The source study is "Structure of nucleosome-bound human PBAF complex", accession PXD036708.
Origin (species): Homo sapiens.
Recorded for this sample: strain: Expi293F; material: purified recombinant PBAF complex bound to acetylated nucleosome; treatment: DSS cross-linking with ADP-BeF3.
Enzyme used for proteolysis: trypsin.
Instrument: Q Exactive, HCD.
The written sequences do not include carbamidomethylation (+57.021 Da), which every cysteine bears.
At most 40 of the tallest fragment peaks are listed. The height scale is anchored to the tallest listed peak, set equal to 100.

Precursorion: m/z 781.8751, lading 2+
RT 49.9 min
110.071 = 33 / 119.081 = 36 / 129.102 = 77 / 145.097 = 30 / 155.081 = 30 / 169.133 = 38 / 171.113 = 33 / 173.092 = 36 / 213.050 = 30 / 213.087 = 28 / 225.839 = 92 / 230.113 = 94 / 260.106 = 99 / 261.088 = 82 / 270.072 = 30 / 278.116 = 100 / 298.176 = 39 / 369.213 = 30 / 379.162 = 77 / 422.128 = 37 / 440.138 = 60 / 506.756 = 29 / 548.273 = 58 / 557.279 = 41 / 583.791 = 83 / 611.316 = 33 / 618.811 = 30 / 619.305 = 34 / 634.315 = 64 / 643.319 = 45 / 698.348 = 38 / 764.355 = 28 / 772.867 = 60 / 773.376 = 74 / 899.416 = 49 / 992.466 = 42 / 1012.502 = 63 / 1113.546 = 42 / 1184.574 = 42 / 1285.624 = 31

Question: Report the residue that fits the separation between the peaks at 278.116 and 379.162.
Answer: Observed 101.046, residue mass 101.048, matched to threonine (T).

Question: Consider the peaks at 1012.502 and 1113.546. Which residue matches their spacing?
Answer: Peak-to-peak difference 101.044; matches threonine (T), residue mass 101.048.

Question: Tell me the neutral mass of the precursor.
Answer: It is 1561.736 Da, since (m/z − 1.00728) × 2 gives that value.

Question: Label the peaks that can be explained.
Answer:
y2	278.116
y3	379.162
b3	298.176
b4	369.213
b6	611.316
b7	698.348
b9	899.416
b10	1012.502
b11	1113.546
b12	1184.574
b13	1285.624
y2-H2O	260.106
y2-NH3	261.088
a2	171.113
p-H2O^2+	772.867
p-NH3^2+	773.376

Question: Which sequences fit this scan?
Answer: TPVANQSSNLTATQM 0.98

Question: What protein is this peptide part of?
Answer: AT-rich interactive domain-containing protein 2 (ARID2, Q68CP9), residues 653 to 667.